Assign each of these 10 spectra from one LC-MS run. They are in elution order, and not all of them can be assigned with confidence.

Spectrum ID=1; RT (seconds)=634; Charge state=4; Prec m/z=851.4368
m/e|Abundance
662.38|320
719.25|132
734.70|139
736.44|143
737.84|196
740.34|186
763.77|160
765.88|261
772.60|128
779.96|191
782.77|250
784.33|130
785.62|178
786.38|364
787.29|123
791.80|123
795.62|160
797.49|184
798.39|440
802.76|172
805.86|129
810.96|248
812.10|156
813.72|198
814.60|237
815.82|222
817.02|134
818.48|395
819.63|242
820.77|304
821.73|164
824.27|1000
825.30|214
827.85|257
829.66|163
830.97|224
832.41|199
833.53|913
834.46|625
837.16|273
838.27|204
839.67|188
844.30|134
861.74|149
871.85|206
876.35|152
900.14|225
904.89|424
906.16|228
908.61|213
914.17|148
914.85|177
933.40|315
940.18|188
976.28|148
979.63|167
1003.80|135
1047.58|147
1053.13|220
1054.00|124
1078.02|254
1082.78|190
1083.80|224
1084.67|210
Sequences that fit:
  [TMT6plex]-K[TMT6plex]AQGGQASEEGADRNGGPGEDAAEGQTK[TMT6plex], 0.55
Assignments: y4 (662.38), y7 +AAE (933.40), b3 +[TMT6plex]-K[TMT6plex]AQ (786.38), b21^3+ (824.27), b3 isotope (787.29)

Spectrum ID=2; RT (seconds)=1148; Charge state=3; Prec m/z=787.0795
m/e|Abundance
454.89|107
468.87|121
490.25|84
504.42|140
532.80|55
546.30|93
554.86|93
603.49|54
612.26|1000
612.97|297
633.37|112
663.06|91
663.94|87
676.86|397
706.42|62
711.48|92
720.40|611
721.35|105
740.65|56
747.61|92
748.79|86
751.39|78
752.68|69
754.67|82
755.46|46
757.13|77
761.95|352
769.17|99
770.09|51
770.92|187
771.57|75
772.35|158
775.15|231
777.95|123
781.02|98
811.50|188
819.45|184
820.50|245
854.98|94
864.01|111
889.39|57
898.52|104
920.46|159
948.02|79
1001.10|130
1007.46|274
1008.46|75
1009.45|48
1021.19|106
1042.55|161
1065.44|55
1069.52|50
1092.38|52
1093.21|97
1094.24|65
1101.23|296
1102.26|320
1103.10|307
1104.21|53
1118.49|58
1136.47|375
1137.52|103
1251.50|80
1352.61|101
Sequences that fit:
  [TMT6plex]-EK[TMT6plex]GYATDESTVSSVQGSR, 0.99
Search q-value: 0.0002
Assignments: y5 (546.30), y6 +S (633.37), y8 +VS (819.45), y9 +T (920.46), y11 +ES (1136.47), y12 +D (1251.50), y17^2+ (1001.10), b4^2+ (468.87), b6^2+ +AT (554.86), b7^2+ +D (612.26), b10^2+ +EST (770.92), b11^2+ +V (820.50), b12^2+ +S (864.01), b15^2+ +SVQ (1021.19), b17^2+ +GS (1093.21), y11-H2O (1118.49), b9-H2O^2+ (711.48), b10-H2O^2+ (761.95), b11-H2O^2+ (811.50), b12-H2O^2+ (854.98), b13-H2O^2+ (898.52), b14-H2O^2+ (948.02), y10^2+ or b5^2+ (504.42), y13^2+ or b8^2+ (676.86), y7 or b9^2+ (720.40), y10 or b5 (1007.46), y13 or b8 (1352.61), y11 isotope (1137.52)

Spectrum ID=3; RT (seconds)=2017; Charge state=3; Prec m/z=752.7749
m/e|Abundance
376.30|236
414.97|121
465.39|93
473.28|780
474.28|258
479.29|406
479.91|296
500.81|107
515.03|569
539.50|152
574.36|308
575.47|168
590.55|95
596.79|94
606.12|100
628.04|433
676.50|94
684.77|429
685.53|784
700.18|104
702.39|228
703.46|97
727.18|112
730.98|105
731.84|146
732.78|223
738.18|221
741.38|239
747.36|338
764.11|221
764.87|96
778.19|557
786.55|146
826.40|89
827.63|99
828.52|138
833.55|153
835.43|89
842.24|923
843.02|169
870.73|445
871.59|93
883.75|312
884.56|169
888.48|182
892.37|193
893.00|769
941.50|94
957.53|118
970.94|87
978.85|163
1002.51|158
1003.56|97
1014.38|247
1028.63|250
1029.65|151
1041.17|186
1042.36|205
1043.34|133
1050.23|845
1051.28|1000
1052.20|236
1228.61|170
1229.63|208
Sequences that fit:
  [TMT6plex]-AGLK[TMT6plex]EAPENWQTPK[TMT6plex], 0.99
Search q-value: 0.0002
Assignments: y1 +K[TMT6plex] (376.30), y2 +P (473.28), y3 +T (574.36), y4 +Q (702.39), y5 +W (888.48), y6 +N (1002.51), y8 +PE (1228.61), y13^2+ (978.85), b4 (828.52), b4^2+ (414.97), b5 +E (957.53), b5^2+ (479.29), b6 +A (1028.63), b6^2+ (515.03), b8^2+ +PE (628.04), b9^2+ +N (684.77), b10^2+ +W (778.19), b11^2+ +Q (842.24), b12^2+ +T (892.37), y2 isotope (474.28), y4 isotope (703.46), y6 isotope (1003.56), b6 isotope (1029.65)

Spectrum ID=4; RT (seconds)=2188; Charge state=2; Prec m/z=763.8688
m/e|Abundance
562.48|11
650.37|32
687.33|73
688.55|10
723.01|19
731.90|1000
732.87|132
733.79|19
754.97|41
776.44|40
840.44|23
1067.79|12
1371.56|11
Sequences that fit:
  [TMT6plex]-NC[Nethylmaleimide]DMM[Oxidation]WK[TMT6plex], 0.55
  [TMT6plex]-NC[Nethylmaleimide]DM[Oxidation]MWK[TMT6plex], 0.35
The site of the modification is ambiguous.
Assignments, taking the likeliest candidate: y2 +WK[TMT6plex] (562.48), y4 +MM[Oxidation] (840.44), b3 +[TMT6plex]-NC[Nethylmaleimide]D (687.33), parent-H2O^2+ (754.97)

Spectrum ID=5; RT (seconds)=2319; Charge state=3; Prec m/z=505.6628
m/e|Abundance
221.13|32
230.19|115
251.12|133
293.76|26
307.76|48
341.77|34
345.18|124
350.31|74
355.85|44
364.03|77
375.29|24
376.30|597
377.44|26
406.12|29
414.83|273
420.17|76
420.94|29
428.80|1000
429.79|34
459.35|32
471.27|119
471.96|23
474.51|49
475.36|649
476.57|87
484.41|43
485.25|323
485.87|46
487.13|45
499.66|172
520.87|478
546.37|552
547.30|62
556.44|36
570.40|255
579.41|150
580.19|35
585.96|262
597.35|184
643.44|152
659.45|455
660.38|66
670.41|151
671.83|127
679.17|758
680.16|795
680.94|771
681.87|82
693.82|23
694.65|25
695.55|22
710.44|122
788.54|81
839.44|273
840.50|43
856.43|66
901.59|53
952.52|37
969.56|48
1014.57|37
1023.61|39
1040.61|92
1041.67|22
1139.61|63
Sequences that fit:
  [TMT6plex]-DRIIELAVK[TMT6plex], 0.99
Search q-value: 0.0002
Assignments: y1 +K[TMT6plex] (376.30), y2 +V (475.36), y3 +A (546.37), y4 +L (659.45), y5 +E (788.54), y6 +I (901.59), y7 +I (1014.57), y8^2+ +R (585.96), b1 +[TMT6plex]-D (345.18), b2^2+ +R (251.12), b3^2+ +I (307.76), b5 +IE (856.43), b5^2+ (428.80), b6 +L (969.56), b6^2+ (485.25), b7 +A (1040.61), b7^2+ (520.87), b8 +V (1139.61), b8^2+ (570.40), b3-NH3 (597.35), b4-NH3 (710.44), b5-NH3 (839.44), b6-NH3 (952.52), b7-NH3 (1023.61), parent-H2O^3+ (499.66), y1 isotope (377.44), y3 isotope (547.30), y4 isotope (660.38), b5-NH3 isotope (840.50), b7 isotope (1041.67)

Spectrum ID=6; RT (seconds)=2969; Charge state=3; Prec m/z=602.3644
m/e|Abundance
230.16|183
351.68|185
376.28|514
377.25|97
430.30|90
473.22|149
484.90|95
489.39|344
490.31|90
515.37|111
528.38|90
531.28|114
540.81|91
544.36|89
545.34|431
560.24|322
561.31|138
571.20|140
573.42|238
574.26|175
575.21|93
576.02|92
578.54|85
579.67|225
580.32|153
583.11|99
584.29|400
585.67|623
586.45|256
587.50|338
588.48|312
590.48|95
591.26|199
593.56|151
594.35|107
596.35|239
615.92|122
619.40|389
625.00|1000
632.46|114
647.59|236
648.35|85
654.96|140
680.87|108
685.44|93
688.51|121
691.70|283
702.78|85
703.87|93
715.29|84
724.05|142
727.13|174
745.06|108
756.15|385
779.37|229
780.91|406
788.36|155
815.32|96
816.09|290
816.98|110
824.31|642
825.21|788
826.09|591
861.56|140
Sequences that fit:
  [TMT6plex]-SLMAQTLEAVK[TMT6plex]R, 0.90
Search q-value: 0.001
Assignments: y8^2+ (587.50), y10^2+ +MA (688.51), y11^2+ +L (745.06), b2 +[TMT6plex]-SL (430.30), b4 +MA (632.46), b6 +QT (861.56), b11^2+ (816.09)

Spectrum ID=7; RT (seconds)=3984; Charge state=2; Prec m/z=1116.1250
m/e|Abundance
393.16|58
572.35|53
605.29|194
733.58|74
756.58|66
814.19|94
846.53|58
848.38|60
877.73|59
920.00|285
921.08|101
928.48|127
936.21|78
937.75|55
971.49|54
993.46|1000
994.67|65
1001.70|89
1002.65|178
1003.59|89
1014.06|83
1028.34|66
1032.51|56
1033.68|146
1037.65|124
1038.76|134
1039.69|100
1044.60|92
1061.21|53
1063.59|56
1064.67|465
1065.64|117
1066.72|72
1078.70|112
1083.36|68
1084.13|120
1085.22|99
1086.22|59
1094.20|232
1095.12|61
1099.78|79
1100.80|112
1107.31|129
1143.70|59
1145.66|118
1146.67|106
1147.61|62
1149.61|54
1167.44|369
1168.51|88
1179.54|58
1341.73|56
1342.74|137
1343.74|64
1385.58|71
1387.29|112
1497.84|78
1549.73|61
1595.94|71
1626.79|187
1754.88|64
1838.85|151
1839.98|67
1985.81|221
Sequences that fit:
  [TMT6plex]-YPDENGFDAFLK[TMT6plex]K[TMT6plex], 0.99
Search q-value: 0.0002
Assignments: y2 +K[TMT6plex]K[TMT6plex] (733.58), y3 +L (846.53), y4 +F (993.46), y5 +A (1064.67), y6 +D (1179.54), y9 +NGF (1497.84), y10 +E (1626.79), y10^2+ (814.19), y12^2+ +PD (920.00), b1 +[TMT6plex]-Y (393.16), b3 +PD (605.29), b5 +EN (848.38), b8 +GFD (1167.44), b10 +AF (1385.58), b12^2+ +LK[TMT6plex] (928.48), b8-H2O (1149.61), y12 or b12-NH3 (1838.85), parent-H2O^2+ (1107.31), y5 isotope (1065.64), b8 isotope (1168.51)

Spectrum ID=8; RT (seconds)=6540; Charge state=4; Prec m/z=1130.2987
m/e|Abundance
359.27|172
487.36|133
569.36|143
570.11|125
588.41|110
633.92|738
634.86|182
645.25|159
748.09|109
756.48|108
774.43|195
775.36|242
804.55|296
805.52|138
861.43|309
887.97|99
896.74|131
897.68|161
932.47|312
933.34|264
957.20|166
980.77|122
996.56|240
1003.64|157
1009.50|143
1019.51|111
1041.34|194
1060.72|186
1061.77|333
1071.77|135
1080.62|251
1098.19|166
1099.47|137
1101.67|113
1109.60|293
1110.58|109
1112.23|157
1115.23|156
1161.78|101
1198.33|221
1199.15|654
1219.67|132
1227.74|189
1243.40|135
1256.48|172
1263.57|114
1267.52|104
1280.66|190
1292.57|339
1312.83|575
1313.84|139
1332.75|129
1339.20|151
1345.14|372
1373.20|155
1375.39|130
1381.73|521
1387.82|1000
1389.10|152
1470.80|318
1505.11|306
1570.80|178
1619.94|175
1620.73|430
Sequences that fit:
  [TMT6plex]-RMYTDIQEPMLNAAQEQFGGNPFASLVSSSSSAEGTQPSR, 0.90
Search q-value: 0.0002
Assignments: y3 +PSR (359.27), y4 +Q (487.36), y5 +T (588.41), y6 +G (645.25), y7 +E (774.43), y9 +SA (932.47), y10 +S (1019.51), y13 +SSS (1280.66), b6 (1009.50), b7^2+ +Q (569.36), b8^2+ +E (633.92), b10^2+ +PM (748.09), b11^2+ +L (804.55), b12^2+ +N (861.43), b21^2+ (1312.83), b27^2+ (1619.94), y7-H2O (756.48), y13-NH3 (1263.57)

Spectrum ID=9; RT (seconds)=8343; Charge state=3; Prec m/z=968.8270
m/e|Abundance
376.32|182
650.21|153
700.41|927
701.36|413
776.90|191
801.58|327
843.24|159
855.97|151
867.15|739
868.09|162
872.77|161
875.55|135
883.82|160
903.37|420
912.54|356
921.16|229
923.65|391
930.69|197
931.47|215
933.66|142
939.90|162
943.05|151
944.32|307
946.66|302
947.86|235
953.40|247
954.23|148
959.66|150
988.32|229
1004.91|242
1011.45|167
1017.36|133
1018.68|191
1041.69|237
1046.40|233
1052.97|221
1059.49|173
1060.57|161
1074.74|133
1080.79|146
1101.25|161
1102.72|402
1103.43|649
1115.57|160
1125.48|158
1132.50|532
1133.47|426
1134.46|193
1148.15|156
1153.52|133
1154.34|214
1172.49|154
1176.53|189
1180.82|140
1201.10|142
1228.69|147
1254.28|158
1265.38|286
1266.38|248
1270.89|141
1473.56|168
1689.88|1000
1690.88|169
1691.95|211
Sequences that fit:
  [TMT6plex]-DLMDEEAVC[Nethylmaleimide]LQMLEETPQVK[TMT6plex], 0.90
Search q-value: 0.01
Assignments: y1 +K[TMT6plex] (376.32), y4 +PQV (700.41), y6 +ET (930.69), y7 +E (1059.49), y8 +L (1172.49), y16^2+ (1101.25), b8 (1132.50), b10 +C[Nethylmaleimide]L (1473.56), b12^2+ +QM (867.15), b13^2+ +L (923.65), b14^2+ +E (988.32), b15^2+ +E (1052.97), b16^2+ +T (1103.43), b19^2+ +PQV (1265.38), y6-H2O (912.54), b6-H2O (944.32), y5 or b11^2+ (801.58), y4 isotope (701.36), b8 isotope (1133.47)

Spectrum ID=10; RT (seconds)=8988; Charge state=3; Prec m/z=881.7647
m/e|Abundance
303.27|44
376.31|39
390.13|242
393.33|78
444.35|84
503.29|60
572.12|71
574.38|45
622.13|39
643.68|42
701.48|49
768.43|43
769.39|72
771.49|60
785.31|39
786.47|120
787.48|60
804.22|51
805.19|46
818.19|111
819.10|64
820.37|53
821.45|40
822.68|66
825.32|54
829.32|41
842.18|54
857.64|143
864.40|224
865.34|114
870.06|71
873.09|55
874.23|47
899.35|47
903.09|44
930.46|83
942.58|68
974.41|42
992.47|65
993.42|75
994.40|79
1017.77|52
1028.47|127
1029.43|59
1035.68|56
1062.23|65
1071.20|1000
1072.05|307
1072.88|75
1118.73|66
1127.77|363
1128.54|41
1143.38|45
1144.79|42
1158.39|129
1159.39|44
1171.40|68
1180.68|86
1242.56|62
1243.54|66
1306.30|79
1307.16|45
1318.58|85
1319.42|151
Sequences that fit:
  [TMT6plex]-TLDQVLEDVDQC[Nethylmaleimide]C[Nethylmaleimide]QALSQR, 0.99
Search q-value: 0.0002
Assignments: y3 +SQR (390.13), y4 +L (503.29), y5 +A (574.38), y7 +C[Nethylmaleimide]Q (930.46), y8 +C[Nethylmaleimide] (1158.39), y9^2+ +Q (643.68), y10^2+ +D (701.48), y13^2+ +EDV (873.09), b2 +[TMT6plex]-TL (444.35), b5 +DQV (786.47), b7 +LE (1028.47), b9 +DV (1242.56), b12^2+ +DQC[Nethylmaleimide] (857.64), b14^2+ +C[Nethylmaleimide]Q (1035.68), b15^2+ +A (1071.20), b16^2+ +L (1127.77), b5-H2O (768.43), b5-NH3 (769.39), b5 isotope (787.48), b7 isotope (1029.43), y8 isotope (1159.39)

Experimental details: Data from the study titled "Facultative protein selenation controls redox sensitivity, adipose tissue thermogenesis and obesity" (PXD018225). Organism of origin: Mus musculus. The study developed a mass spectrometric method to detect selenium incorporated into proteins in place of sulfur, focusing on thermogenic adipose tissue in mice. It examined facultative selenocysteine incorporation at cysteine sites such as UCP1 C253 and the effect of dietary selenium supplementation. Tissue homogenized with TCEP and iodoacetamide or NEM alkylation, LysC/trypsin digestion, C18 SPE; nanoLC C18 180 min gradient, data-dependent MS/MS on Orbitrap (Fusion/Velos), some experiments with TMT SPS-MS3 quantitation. The peptides come from proteins digested with trypsin. Spectra were recorded on LTQ Orbitrap Velos using CID fragmentation. Fragment m/z values are accurate only to about 0.5.